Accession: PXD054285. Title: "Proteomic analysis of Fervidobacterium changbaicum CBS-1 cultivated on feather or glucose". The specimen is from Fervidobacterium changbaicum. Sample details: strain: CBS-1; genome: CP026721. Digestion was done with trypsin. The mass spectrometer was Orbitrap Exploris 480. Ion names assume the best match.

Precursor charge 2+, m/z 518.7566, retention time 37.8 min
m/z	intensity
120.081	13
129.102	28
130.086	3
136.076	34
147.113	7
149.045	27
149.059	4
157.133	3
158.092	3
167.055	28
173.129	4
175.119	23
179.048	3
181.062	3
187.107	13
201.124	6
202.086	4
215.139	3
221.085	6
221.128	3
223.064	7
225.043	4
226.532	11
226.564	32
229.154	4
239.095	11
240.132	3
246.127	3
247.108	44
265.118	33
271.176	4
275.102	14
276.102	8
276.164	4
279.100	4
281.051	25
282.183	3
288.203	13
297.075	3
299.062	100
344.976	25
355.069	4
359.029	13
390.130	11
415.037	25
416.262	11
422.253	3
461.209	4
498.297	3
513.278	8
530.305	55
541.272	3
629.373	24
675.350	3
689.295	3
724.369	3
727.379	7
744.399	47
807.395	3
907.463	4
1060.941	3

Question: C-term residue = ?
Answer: It is arginine (R).

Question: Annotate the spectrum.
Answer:
| m/z | ion |
|---|---|
| 175.119 | y1 +R |
| 288.203 | y2 +L |
| 416.262 | y3 +Q |
| 530.305 | y4 +N |
| 629.373 | y5 +V |
| 744.399 | y6 +D |
| 907.463 | y7 +Y |
| 158.092 | y1-NH3 |
| 271.176 | y2-NH3 |
| 513.278 | y4-NH3 |
| 727.379 | y6-NH3 |
| 275.102 | b2-H2O |
| 390.130 | b3-H2O |
| 265.118 | a2 |
| 136.076 | imm(Y) |

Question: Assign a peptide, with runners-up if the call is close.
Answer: EYDVNQLR [99%]

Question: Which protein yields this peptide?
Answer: Amino acid ABC transporter ATP-binding protein (CBS1_03545, A0ABX5QR23), residues 88 to 95.

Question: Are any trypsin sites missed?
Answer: Zero.

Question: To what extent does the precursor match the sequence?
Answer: The m/z should be 518.7565 in theory, so the error is +0.1 ppm.